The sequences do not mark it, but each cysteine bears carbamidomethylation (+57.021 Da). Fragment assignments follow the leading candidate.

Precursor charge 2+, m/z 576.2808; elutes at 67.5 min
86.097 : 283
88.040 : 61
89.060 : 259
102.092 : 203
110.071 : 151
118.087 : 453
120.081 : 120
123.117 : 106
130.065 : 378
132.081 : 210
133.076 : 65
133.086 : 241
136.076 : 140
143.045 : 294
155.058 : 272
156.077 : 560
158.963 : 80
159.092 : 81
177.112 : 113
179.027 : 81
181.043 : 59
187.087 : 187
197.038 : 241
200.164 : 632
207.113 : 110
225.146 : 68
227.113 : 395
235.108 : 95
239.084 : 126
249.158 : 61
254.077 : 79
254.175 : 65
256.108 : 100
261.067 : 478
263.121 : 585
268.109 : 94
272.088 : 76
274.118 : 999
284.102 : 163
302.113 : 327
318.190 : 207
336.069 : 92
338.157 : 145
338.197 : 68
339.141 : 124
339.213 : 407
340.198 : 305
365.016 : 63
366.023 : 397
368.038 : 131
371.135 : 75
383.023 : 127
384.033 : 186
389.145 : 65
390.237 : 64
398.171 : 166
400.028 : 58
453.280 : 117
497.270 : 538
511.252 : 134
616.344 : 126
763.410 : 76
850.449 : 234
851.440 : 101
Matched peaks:
156.08 → y1 +H
227.11 → y2 +A
340.20 → y3 +L
453.28 → y4 +I
616.34 → y5 +Y
763.41 → y6 +F
850.45 → y7 +S
302.11 → b2 +DW
389.15 → b3 +S
284.10 → b2-H2O
371.14 → b3-H2O
88.04 → a1
274.12 → a2
390.24 → internal-YIL
398.17 → internal-SFY
511.25 → internal-SFYI
86.10 → immonium L/I
110.07 → immonium H
120.08 → immonium F
136.08 → immonium Y
159.09 → immonium W
Assignment: DWSFYILAH
How sure: secure, 99%
Not ruled out: none close
Modified residues: none
Molecular formula: C57H74N12O14
Backbone bonds with an ion: 7 of 8
Protein's organism: Mus musculus
Precursor neutral mass: 1150.547 Da
Termini: one end was not made by the enzyme
Residues the ladder does not order: D1-W2

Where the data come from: The sample analysed here came from Mus musculus. Recorded for this sample: material: cerebrospinal fluid; extract: ENRICH-iST bead enrichment. The digesting enzyme was trypsin. Data were collected on Q Exactive.